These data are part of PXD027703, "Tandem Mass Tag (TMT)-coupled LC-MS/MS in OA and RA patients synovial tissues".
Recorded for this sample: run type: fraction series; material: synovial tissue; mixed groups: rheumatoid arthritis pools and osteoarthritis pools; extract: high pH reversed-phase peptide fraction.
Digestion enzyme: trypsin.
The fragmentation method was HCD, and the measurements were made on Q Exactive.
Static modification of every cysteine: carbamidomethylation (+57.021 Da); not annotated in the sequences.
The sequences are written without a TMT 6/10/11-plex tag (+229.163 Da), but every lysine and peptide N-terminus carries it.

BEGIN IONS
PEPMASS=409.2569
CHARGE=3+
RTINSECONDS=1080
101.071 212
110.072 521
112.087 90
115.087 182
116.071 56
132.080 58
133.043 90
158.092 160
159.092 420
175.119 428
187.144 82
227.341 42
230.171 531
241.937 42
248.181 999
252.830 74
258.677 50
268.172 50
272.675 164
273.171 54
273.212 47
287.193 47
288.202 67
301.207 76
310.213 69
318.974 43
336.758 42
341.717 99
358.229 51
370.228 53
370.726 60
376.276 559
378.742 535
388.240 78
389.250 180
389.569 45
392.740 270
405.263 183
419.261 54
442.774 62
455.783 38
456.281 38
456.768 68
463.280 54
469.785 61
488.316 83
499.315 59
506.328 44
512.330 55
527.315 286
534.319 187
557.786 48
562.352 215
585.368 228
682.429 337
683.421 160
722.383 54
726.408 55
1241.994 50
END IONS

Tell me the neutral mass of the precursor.
1224.749 Da, where the mass equals 3 times (m/z − 1.00728).

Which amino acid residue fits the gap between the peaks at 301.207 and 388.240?
A gap of 87.033 fits serine (S), residue mass 87.032.

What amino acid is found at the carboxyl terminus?
Arginine, written R.

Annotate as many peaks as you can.
y1 +R (175.119), y2 +L (288.202), y3 +T (389.250), y4 +V (488.316), y5 +P (585.368), y6 +P (682.429), y6++ (341.717), y8++ +SR (463.280), b1 +A (301.207), b2 +S (388.240), b3++ +R (272.675), b6++ +PPV (419.261), b7++ +T (469.785), y1-NH3 (158.092), b2-H2O (370.228), b3-NH3 (527.315), a1 (273.212), imm(R-NH3) (112.087), whole tag (230.171)

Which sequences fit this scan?
ASRPPVTLR, near certain, 99%

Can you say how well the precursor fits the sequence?
The calculated value is m/z 409.2575, and the resulting error is -1.4 ppm.